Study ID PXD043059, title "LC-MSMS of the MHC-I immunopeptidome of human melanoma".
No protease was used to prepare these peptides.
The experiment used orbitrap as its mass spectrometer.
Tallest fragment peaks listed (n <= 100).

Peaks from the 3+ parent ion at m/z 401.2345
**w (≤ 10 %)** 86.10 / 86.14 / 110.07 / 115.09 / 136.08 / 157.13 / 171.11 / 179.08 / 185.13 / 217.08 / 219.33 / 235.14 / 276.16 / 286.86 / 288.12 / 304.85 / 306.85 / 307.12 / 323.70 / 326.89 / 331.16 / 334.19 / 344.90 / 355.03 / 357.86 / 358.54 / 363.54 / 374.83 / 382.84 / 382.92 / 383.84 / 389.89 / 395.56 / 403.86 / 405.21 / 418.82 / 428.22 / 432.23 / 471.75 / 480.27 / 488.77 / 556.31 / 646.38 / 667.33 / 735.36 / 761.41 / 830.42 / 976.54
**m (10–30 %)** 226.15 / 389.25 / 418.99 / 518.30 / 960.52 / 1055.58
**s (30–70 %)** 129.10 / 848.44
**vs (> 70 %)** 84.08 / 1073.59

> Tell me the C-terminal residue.
L/I, leucine or isoleucine.

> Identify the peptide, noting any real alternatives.
KPKSDKETRL - high, 99%

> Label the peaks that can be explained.
mz,ion
86.10,imm. L/I
226.15,b2
323.70,y5++
331.16,int KSD
334.19,b6-NH3++
358.54,y9+++
389.25,y3
395.56,precursor-NH3+++
480.27,y8-NH3++
488.77,y8++
518.30,y4
556.31,b5
646.38,y5
761.41,y6
830.42,y7-H2O
848.44,y7
976.54,y8
1055.58,y9-H2O
1073.59,y9